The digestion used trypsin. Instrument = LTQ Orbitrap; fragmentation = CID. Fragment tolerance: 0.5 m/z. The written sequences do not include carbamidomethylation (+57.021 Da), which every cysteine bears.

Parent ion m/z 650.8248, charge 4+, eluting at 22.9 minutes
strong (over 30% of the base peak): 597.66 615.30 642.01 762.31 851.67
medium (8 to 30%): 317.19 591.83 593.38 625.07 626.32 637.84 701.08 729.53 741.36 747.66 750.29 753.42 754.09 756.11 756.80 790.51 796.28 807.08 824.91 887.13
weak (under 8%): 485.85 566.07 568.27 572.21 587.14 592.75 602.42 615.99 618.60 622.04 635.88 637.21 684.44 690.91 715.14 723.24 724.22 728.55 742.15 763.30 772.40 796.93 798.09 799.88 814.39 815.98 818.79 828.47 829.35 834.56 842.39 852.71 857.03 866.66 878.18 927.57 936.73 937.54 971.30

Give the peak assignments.
y(3) (317.19); y(6) (684.44); y(7) (741.36); y(14)^2 (772.40); y(16)^2 (851.67); y(17)^2 (887.13); y(17)^3 (591.83); y(20)^3 (701.08); y(22)^3 (753.42); y(23)^3 (796.28); b(7) (729.53); b(8) (828.47); b(16)^2 (815.98); b(22)^3 (762.31); b(16)-H2O^2 (807.08); b(8) 13C (829.35)

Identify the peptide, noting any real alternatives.
VDKGTVEVAGTNKETTTQGHDDLGK
Reliability: confident

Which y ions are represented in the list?
y3, y6, y7, y14, y16, y17, y20, y22 and y23.

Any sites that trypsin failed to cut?
Missed cleavage count: 2; located after K3 and K13.